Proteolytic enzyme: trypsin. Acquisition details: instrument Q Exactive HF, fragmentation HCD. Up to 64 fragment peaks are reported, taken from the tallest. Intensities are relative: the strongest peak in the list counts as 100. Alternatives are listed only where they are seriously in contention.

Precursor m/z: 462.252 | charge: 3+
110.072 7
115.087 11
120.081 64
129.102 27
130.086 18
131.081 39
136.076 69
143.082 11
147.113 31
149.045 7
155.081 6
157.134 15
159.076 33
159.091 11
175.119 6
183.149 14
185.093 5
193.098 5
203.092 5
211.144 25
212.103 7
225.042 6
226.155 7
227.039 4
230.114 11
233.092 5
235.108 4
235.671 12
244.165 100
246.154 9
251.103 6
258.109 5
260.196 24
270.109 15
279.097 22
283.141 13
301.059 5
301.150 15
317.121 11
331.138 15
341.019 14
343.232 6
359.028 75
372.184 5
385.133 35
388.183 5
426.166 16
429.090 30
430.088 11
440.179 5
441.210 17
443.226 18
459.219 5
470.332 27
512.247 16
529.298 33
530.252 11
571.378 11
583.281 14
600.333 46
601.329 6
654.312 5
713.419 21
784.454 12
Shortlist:
* SAAASAAAALAGQ(deam)VPK (good)
Elemental formula: C59H101N17O21; Monoisotopic mass: 1383.7358 Da; Intensity explained: 43%; Backbone bonds with an ion: 13 of 15; Neutral mass: 1383.734 Da; Residues whose order the peaks leave open: S1-A2, G12-Q13
Ion assignments:
147.113 y1
244.165 y2
343.232 y3
529.298 y5
600.333 y6
713.419 y7
784.454 y8
159.076 b2
230.114 b3
301.150 b4
388.183 b5
459.219 b6
530.252 b7
129.102 y1-H2O
130.086 y1-NH3
226.155 y2-H2O
212.103 b3-H2O
283.141 b4-H2O
441.210 b6-H2O
512.247 b7-H2O
583.281 b8-H2O
131.081 a2
258.109 int. AGQ(deam)